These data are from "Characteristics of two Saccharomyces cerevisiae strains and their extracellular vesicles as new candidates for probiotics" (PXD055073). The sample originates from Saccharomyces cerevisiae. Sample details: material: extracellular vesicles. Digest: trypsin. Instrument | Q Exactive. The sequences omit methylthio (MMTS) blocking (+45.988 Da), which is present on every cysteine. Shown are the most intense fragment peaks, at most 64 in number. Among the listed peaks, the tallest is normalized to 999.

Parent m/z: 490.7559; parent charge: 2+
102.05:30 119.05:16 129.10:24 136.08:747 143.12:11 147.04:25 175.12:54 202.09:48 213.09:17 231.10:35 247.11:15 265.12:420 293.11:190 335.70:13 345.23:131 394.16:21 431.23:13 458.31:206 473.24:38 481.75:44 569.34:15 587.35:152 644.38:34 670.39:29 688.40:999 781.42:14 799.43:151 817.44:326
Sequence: YETELGLR, 0.99
Chemical formula: C43H69N11O15 | Theoretical neutral mass: 979.4975 Da | Precursor error: -0.2 ppm | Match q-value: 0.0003 | Neutral mass: 979.497 Da
Fragment matches: y1 +R at 175.12 | y3 +GL at 345.23 | y4 +L at 458.31 | y5 +E at 587.35 | y6 +T at 688.40 | y7 +E at 817.44 | b2 +YE at 293.11 | b3 +T at 394.16 | y5-18 at 569.34 | y6-18 at 670.39 | y6-18^2 at 335.70 | y7-18 at 799.43 | a2 at 265.12 | p-18^2 at 481.75 | internal-ET-18 at 213.09 | internal-ET at 231.10 | imm. E at 102.05 | imm. Y at 136.08